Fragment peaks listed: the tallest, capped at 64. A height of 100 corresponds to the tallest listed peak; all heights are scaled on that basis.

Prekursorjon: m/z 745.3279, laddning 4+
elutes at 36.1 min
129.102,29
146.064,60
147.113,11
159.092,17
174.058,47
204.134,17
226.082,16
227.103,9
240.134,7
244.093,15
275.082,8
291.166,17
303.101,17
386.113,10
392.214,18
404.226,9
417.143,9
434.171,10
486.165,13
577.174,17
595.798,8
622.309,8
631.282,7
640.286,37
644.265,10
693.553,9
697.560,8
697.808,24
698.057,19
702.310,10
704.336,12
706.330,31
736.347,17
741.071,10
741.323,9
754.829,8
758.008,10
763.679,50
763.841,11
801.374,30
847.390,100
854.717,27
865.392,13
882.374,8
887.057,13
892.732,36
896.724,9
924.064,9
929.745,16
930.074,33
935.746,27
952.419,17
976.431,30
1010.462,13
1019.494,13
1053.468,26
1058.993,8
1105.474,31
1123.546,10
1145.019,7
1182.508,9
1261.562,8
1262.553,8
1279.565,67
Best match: [Acetyl]-MENC[Carbamidomethyl]LGDSRHEAEKPETSENTETSGK
Reliability: 90%
Other candidates: none in contention
Mods: acetylation on the N-terminus and carbamidomethylation on C4 | Molecular formula: C117H188N36O51S2 | Theoretical neutral mass: 2977.2666 Da | Precursor error: +5.3 ppm | Explained intensity: 61% | Bonds covered: 18 of 25 | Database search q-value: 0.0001 | Stretches of unproven order: G6-D7, S8-E13, T21-E22
Peak identities:
- y1-H2O, 129.102
- a1, 146.064
- y1, 147.113
- b1, 174.058
- y2, 204.134
- EN-H2O internal, 226.082
- PE internal, 227.103
- EN internal, 244.093
- NC[Carbamidomethyl] internal, 275.082
- y3, 291.166
- b2, 303.101
- y4, 392.214
- b3, 417.143
- b4, 577.174
- y6, 622.309
- y12-H2O^2+, 631.282
- y12^2+, 640.286
- y13^2+, 704.336
- y19^3+, 706.330
- y7, 736.347
- parent-NH3^4+, 741.071
- parent-NH3^4+ isotope, 741.323
- y21^3+, 763.679
- y22^3+, 801.374
- y23^3+, 854.717
- y8, 865.392
- y24^3+, 892.732
- y25^3+, 935.746
- y9, 952.419
- y10, 1053.468
- y19^2+, 1058.993
- y21^2+, 1145.019
- y11, 1182.508
- y12-H2O, 1261.562
- y12, 1279.565

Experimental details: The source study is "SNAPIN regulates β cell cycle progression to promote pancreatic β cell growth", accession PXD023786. The origin of the sample is Mus musculus. Sample details: strain: Min6; material: pancreatic beta cell line cells; treatment: anti-Flag pull-down; extract: Flag immunoprecipitation eluate. Proteolysis was carried out with trypsin. Acquisition details: instrument Orbitrap Fusion Lumos, fragmentation HCD.